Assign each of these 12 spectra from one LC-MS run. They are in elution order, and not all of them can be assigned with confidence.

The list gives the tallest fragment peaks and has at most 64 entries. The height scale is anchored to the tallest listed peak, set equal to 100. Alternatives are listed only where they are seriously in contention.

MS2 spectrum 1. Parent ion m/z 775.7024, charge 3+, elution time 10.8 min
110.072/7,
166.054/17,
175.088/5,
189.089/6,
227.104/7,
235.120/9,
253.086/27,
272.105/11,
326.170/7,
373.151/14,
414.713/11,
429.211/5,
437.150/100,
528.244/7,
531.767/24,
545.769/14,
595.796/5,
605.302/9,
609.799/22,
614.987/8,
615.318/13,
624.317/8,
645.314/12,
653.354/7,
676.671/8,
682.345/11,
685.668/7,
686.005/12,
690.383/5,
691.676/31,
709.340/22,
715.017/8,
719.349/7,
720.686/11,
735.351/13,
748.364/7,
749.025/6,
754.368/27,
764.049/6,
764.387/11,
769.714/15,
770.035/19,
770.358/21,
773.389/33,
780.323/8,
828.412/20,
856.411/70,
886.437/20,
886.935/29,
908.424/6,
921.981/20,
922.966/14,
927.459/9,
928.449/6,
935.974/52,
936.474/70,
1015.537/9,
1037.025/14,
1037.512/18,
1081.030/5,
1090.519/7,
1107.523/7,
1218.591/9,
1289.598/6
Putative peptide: VYRGENHPHQAQKPEVW[+15.9949]SM[+15.9949]
Confidence: high
Assigned peaks: 437.150 -> y3-H2O, 856.411 -> b7, 936.474 -> b16 2+ iso1, 935.974 -> b16 2+, 773.389 -> b13 2+, 886.935 -> b15 2+ iso1, 754.368 -> precursor-CH4SO 3+, 253.086 -> y2, 609.799 -> b10 2+, 709.340 -> b12 2+, 886.437 -> b15 2+, 828.412 -> a7, 770.035 -> precursor-NH3 3+, 166.054 -> y1, 1037.025 -> b17 2+, 545.769 -> b9 2+, 735.351 -> y12 2+, 645.314 -> b11 2+, 764.387 -> b13-H2O 2+, 235.120 -> internal-HP, 1218.591 -> b10, 605.302 -> b5, 927.459 -> b16-NH3 2+, 780.323 -> y6, 326.170 -> internal-PEV, 110.072 -> imm. H, 227.104 -> internal-PE, 719.349 -> b6, 528.244 -> internal-PEVW[+15.9949], 1090.519 -> b9, 1107.523 -> y9, 189.089 -> y2-CH4SO, 908.424 -> y7, 1289.598 -> b11

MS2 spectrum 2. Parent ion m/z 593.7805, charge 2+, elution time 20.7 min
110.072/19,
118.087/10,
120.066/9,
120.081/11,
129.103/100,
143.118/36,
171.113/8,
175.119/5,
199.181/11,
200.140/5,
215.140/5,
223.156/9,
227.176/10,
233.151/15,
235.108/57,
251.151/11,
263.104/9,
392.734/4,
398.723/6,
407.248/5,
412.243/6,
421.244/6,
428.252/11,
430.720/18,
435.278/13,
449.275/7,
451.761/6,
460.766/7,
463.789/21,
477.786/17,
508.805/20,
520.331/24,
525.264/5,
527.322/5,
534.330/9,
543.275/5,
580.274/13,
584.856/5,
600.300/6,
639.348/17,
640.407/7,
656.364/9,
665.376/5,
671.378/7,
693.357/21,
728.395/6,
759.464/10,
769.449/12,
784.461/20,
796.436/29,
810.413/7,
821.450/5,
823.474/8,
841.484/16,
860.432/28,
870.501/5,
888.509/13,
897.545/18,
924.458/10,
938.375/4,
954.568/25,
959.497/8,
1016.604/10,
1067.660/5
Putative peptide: DFNGNPHSSIV
Confidence: moderate
Assigned peaks: 235.108 -> a2, 110.072 -> imm. H, 639.348 -> y6, 120.081 -> imm. F, 118.087 -> y1, 924.458 -> y9, 263.104 -> b2, 810.413 -> y8, 938.375 -> b9-H2O

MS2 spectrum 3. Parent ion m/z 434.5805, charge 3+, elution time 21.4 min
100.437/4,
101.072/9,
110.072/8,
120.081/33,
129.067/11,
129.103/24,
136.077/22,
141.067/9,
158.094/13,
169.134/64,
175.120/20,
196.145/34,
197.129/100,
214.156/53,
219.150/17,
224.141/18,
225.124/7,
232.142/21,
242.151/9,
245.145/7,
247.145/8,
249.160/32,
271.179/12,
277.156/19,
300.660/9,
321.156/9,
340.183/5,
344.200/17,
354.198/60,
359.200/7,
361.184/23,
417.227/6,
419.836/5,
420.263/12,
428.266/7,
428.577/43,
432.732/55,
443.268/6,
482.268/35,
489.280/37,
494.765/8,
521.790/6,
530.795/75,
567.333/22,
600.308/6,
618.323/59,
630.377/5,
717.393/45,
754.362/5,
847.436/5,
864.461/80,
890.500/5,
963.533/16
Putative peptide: QLPVFVARD[+14.0157]DK
Confidence: very low
Lower-ranked matches: QLPVFVARDD[+14.0157]K - very low; QLPVFVAR[+14.0157]DDK - very low
Positional isomers that this scan does not fully resolve.
Assigned peaks for the leading candidate: 197.129 -> internal-PV, 864.461 -> y7, 530.795 -> y9 2+, 169.134 -> internal-PV-CO, 354.198 -> y9 3+, 618.323 -> y5, 432.732 -> y7 2+, 214.156 -> a2, 717.393 -> y6, 428.577 -> precursor-H2O 3+, 482.268 -> y8 2+, 120.081 -> imm. F, 129.103 -> y1-H2O, 567.333 -> b5-H2O, 224.141 -> b2-H2O, 344.200 -> internal-PVF, 219.150 -> internal-VF-CO, 963.533 -> y8, 420.263 -> b4-H2O, 242.151 -> b2, 101.072 -> a1, 300.660 -> y5-H2O 2+, 247.145 -> internal-VF, 359.200 -> y6 2+, 225.124 -> b2-NH3, 600.308 -> y5-H2O, 521.790 -> y9-H2O 2+, 443.268 -> internal-PVFV, 847.436 -> y7-NH3

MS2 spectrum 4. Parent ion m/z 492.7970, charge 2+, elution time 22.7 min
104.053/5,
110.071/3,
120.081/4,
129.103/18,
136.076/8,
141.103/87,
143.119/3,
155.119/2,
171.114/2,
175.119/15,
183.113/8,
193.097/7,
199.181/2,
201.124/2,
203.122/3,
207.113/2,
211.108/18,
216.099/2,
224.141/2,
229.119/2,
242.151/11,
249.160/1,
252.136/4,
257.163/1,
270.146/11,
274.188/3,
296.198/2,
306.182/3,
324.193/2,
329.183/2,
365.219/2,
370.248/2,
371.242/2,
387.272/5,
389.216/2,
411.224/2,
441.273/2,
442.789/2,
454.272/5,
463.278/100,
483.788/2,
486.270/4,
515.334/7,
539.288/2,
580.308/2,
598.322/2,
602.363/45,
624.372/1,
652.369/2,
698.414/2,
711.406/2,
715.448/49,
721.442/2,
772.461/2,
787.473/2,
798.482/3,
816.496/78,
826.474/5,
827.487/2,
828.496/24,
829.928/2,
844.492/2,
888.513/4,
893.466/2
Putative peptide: PATLSQVLR
Confidence: high
Lower-ranked matches: PATLSQLVR - very low
Two adjacent residues could be the other way round.
Assigned peaks for the leading candidate: 141.103 -> a2, 816.496 -> y7, 715.448 -> y6, 602.363 -> y5, 175.119 -> y1, 242.151 -> a3, 270.146 -> b3, 183.113 -> internal-LS-H2O, 515.334 -> y4, 387.272 -> y3, 252.136 -> b3-H2O, 798.482 -> y7-H2O, 365.219 -> b4-H2O, 201.124 -> internal-LS, 598.322 -> b6, 483.788 -> precursor-H2O 2+, 580.308 -> b6-H2O, 329.183 -> internal-LSQ, 216.099 -> internal-SQ, 370.248 -> y3-NH3

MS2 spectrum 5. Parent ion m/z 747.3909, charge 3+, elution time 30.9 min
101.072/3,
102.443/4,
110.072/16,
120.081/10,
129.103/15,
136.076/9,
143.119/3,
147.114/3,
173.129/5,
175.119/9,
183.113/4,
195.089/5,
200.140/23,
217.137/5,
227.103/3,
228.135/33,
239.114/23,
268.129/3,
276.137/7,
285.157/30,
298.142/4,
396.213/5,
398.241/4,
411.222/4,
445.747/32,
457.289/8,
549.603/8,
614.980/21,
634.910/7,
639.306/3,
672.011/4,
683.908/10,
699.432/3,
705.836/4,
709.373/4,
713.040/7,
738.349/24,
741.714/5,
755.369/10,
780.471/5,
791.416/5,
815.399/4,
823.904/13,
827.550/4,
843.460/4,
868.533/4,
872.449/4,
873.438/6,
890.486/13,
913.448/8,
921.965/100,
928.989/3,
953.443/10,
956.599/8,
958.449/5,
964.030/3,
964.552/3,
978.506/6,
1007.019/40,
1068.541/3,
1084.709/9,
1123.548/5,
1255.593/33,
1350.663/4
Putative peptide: SLGLPVYVEEFDVPAYRER via the M+1 peak
Confidence: moderate
Assigned peaks: 445.747 -> y7 2+, 890.486 -> y7, 755.369 -> y12 2+, 120.081 -> imm. F, 175.119 -> y1, 136.076 -> imm. Y, 791.416 -> y6, 173.129 -> a2, 396.213 -> y6 2+, 705.836 -> y11 2+, 183.113 -> b2-H2O

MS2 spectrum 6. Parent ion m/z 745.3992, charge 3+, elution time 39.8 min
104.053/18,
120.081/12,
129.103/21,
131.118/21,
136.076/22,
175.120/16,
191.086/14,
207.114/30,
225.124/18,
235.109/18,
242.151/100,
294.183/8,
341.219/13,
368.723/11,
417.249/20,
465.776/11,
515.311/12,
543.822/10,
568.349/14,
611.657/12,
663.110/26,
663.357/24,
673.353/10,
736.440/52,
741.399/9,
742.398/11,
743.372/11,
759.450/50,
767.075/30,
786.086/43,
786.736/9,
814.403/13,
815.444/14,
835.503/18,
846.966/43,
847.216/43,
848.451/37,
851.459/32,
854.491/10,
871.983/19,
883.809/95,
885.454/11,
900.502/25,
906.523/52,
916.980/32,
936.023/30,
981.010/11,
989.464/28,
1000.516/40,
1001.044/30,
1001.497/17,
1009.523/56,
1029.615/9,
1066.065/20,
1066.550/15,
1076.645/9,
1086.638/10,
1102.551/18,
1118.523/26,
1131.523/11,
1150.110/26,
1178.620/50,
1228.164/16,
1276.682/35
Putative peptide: AYEAGLGRGENPIFPNIIFR
Confidence: high
Assigned peaks: 906.523 -> y7, 759.450 -> y6, 207.114 -> a2, 936.023 -> y17 2+, 1118.523 -> b11, 900.502 -> y16 2+, 136.076 -> imm. Y, 871.983 -> y15 2+, 235.109 -> b2, 175.120 -> y1, 815.444 -> y14 2+, 120.081 -> imm. F

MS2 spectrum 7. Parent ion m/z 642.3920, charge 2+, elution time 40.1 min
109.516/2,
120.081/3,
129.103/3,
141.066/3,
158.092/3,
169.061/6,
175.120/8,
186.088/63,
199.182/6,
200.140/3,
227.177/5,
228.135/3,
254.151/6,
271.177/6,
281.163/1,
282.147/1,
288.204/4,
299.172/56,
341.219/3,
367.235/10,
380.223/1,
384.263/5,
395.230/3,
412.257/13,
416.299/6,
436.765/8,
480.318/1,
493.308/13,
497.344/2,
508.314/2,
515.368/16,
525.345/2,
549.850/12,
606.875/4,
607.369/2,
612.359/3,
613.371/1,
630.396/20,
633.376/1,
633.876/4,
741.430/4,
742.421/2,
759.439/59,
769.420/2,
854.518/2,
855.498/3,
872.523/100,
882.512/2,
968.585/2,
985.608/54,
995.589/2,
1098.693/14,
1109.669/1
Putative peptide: ANLLLEDVKIR
Confidence: very high
Assigned peaks: 872.523 -> y7, 186.088 -> b2, 759.439 -> y6, 299.172 -> b3, 985.608 -> y8, 630.396 -> y5, 515.368 -> y4, 1098.693 -> y9, 412.257 -> b4, 493.308 -> y8 2+, 549.850 -> y9 2+, 436.765 -> y7 2+, 175.120 -> y1, 199.182 -> internal-LL-CO, 169.061 -> b2-NH3, 416.299 -> y3, 271.177 -> a3, 227.177 -> internal-LL, 384.263 -> a4, 606.875 -> y10 2+, 288.204 -> y2, 741.430 -> y6-H2O, 633.876 -> precursor-NH3 2+, 395.230 -> b4-NH3, 855.498 -> y7-NH3, 341.219 -> internal-NLL, 158.092 -> a2, 228.135 -> internal-NL, 200.140 -> internal-NL-CO, 525.345 -> b5, 968.585 -> y8-NH3, 497.344 -> a5, 854.518 -> y7-H2O, 508.314 -> b5-NH3, 769.420 -> b7, 282.147 -> b3-NH3, 380.223 -> y6 2+, 281.163 -> b3-H2O, 613.371 -> y5-NH3, 1109.669 -> b10

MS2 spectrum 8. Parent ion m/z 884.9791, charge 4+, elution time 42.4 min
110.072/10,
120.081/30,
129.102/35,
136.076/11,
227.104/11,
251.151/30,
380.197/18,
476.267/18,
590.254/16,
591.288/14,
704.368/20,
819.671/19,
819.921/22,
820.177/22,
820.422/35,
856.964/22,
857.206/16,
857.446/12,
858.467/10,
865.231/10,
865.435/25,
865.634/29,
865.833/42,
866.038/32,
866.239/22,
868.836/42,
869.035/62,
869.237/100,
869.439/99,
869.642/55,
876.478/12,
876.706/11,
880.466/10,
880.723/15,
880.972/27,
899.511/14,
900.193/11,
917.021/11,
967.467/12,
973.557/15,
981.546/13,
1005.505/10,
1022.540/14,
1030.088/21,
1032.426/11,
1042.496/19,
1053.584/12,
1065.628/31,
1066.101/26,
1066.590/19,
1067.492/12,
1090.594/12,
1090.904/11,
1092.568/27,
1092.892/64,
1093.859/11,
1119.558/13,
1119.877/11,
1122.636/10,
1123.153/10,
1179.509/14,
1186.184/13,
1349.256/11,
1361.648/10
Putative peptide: LHETD[+14.0157]TGSPEVQVAILTERINSLTEHLRVHK
Confidence: very low
Lower-ranked matches: LHETDTGSPE[+14.0157]VQVAILTERINSLTEHLRVHK - very low
Positional isomers that this scan does not fully resolve.
Assigned peaks for the leading candidate: 129.102 -> y1-H2O, 1065.628 -> y18 2+, 251.151 -> b2, 880.972 -> precursor-NH3 4+ iso1, 1030.088 -> y17 2+, 380.197 -> b3, 973.557 -> y16 2+, 880.723 -> precursor-NH3 4+, 917.021 -> y15 2+, 110.072 -> imm. H, 880.466 -> precursor-H2O 4+

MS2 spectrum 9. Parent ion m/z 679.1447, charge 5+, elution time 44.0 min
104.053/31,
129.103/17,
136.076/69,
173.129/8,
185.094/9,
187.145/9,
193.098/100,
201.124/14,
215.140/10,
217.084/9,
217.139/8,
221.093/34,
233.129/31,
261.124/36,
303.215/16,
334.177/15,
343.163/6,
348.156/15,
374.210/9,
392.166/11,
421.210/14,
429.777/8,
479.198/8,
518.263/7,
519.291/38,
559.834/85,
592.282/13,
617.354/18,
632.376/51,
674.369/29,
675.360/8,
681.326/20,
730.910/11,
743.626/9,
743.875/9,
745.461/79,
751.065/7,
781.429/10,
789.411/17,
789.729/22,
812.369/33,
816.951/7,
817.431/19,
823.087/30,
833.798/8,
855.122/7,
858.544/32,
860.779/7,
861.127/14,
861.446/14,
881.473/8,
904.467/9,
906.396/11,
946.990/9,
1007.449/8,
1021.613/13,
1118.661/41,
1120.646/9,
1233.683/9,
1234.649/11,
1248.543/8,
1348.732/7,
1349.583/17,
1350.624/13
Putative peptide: no reliable match

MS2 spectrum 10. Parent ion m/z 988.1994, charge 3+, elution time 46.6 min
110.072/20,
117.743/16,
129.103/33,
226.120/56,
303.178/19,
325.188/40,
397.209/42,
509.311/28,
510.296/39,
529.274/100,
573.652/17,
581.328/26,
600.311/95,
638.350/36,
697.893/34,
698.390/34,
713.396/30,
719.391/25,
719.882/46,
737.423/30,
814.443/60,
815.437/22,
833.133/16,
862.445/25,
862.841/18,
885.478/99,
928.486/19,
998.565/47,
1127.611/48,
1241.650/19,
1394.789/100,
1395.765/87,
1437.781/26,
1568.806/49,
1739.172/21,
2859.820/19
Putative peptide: PQVLAEVSKDLGEAMPGLEIATIAPEQR
Confidence: very high
Assigned peaks: 529.274 -> y4, 885.478 -> y8, 600.311 -> y5, 814.443 -> y7, 226.120 -> b2, 1568.806 -> b15, 1127.611 -> y10, 998.565 -> y9, 397.209 -> internal-PGLE, 325.188 -> b3, 510.296 -> internal-PGLEI, 638.350 -> b6, 698.390 -> y13 2+ iso1, 697.893 -> y13 2+, 737.423 -> b7, 713.396 -> y6, 509.311 -> b5, 581.328 -> internal-PGLEIA, 719.391 -> b14 2+, 303.178 -> y2

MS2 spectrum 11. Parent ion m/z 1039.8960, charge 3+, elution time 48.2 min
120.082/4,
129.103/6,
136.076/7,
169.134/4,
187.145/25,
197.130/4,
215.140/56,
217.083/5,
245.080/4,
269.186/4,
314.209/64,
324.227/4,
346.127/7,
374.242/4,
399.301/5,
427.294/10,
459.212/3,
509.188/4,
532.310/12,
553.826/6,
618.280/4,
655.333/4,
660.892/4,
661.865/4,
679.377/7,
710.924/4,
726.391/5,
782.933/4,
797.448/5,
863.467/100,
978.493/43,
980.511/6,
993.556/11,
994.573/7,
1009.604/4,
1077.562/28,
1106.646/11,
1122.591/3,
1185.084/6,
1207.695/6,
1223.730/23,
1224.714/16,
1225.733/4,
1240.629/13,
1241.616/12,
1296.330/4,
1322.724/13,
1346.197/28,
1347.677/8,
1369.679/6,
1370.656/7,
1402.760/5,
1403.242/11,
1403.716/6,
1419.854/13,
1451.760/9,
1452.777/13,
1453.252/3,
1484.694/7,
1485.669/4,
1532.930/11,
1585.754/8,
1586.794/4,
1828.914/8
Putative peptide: not identified

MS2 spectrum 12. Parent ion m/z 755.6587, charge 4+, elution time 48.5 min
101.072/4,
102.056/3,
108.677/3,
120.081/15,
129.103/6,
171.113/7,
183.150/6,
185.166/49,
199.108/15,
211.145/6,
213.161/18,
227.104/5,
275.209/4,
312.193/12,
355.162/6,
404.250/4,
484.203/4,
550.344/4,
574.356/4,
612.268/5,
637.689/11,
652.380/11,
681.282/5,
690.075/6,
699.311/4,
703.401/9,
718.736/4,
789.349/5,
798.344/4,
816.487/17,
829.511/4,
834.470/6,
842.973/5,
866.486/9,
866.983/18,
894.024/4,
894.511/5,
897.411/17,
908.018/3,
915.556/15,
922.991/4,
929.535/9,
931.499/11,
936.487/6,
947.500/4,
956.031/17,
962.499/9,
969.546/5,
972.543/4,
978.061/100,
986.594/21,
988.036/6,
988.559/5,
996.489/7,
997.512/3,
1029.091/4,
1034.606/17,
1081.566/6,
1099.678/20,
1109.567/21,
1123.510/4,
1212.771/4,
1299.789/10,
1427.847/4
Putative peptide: LVE[+14.0157]SFQE[+14.0157]TFPEQEQSILAVIEAVEKK
Confidence: moderate
Assigned peaks: 185.166 -> a2, 986.594 -> y9, 1109.567 -> b9, 1099.678 -> y10, 213.161 -> b2, 816.487 -> y7, 956.031 -> y17 2+, 120.081 -> imm. F, 915.556 -> y8, 199.108 -> internal-PE-CO, 637.689 -> y17 3+, 1299.789 -> y12, 703.401 -> y6, 171.113 -> internal-AV, 936.487 -> y24 3+, 1081.566 -> a9, 834.470 -> y15-NH3 2+, 355.162 -> internal-PEQ, 129.103 -> y1-H2O, 227.104 -> internal-PE, 612.268 -> internal-PEQEQ, 550.344 -> y10 2+, 275.209 -> y2, 404.250 -> y3, 1212.771 -> y11, 574.356 -> y5, 484.203 -> internal-PEQE, 1427.847 -> y13, 101.072 -> imm. Q, 102.056 -> imm. E

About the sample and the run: Sample origin: Desulfofundulus sp. TPOSR. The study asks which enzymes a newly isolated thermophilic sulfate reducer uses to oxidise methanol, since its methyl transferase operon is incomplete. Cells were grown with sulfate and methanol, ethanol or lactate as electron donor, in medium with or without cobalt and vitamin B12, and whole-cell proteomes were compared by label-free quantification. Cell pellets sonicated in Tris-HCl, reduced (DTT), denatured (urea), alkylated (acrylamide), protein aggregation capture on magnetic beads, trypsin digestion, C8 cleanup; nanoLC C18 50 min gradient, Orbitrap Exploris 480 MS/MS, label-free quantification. Recorded for this sample: strain: TPOSR (DSM 110707); genome: GCF_011393055.1; material: cells; treatment: lactate (20 mM) as electron donor; time: mid-exponential phase. The peptides result from digestion with trypsin. Peptides were fragmented with HCD and the spectra were recorded on Orbitrap Exploris 480.